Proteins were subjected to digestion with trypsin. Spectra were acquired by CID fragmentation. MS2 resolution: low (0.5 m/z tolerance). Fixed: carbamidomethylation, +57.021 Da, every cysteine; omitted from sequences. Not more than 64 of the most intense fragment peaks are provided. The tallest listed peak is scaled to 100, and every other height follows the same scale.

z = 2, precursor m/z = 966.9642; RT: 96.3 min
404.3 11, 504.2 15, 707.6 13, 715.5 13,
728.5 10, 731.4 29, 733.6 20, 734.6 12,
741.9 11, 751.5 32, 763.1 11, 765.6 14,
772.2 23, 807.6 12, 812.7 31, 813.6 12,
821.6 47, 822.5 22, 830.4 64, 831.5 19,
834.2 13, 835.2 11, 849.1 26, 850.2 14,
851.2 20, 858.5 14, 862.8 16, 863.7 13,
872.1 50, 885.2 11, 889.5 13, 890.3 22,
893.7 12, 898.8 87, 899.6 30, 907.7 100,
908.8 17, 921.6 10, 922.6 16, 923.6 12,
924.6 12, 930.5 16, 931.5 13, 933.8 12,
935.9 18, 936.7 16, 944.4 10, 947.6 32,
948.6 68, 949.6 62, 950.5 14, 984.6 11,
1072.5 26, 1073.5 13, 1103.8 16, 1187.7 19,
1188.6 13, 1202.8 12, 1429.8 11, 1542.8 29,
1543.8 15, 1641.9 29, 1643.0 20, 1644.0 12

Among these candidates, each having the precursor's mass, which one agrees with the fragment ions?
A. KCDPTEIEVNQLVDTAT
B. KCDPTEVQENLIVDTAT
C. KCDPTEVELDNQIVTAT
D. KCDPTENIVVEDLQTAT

Answer: C
For the b and y ions, the match counts are 8 for A, 9 for B, 16 for C and 7 for D.

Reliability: high
Fragment matches: b3 at 404.3 | y5 at 504.2 | y7-H2O at 728.5 | b6 at 731.4 | b13++ at 772.2 | b14++ at 821.6 | b7 at 830.4 | b7 isotope at 831.5 | b15++ at 872.1 | b16++ at 907.7 | b9 at 1072.5 | b9 isotope at 1073.5 | y10 at 1103.8 | b10 at 1187.7 | b10 isotope at 1188.6 | y11 at 1202.8 | b12 at 1429.8 | b13 at 1542.8 | b13 isotope at 1543.8 | b14 at 1641.9 | b14 isotope at 1643.0